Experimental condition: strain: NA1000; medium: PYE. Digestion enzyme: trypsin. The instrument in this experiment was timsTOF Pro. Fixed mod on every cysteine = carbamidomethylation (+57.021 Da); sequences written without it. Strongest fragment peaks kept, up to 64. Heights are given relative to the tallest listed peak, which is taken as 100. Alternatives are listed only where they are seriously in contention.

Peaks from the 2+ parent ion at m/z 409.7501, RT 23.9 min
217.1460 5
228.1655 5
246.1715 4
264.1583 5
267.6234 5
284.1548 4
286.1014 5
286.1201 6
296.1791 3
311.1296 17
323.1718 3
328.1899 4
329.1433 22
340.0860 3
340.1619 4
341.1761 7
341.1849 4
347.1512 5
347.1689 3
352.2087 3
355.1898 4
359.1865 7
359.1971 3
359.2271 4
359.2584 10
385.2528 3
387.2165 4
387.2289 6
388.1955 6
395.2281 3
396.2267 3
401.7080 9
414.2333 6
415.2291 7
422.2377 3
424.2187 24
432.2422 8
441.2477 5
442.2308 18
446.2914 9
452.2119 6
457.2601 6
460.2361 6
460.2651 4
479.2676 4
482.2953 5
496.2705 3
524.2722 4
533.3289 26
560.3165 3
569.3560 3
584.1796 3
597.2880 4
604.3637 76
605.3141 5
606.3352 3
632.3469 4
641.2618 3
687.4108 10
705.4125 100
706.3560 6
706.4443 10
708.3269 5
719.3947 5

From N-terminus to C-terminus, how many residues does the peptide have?
Length: 8 residues.

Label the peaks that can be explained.
- int(TASS), 347.1512
- b4-H2O, 355.1898
- y3, 359.2584
- a5, 432.2422
- b5-H2O, 442.2308
- y4, 446.2914
- b5, 460.2361
- y5, 533.3289
- y6, 604.3637
- y7-H2O, 687.4108
- y7, 705.4125

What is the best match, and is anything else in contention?
ITASSLVK, 98%

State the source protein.
Putative aldolase class 2 protein CC_1201 (CC_1201, Q9A8Z4), residues 69 to 76.

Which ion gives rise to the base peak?
m/z 705.4125 = y7; the last 7 residues (TASSLVK), charge 1+.

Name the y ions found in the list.
y3, y4, y5, y6 and y7.

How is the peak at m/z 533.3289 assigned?
m/z 533.3289 is y5: the last 5 residues (SSLVK), charge 1+.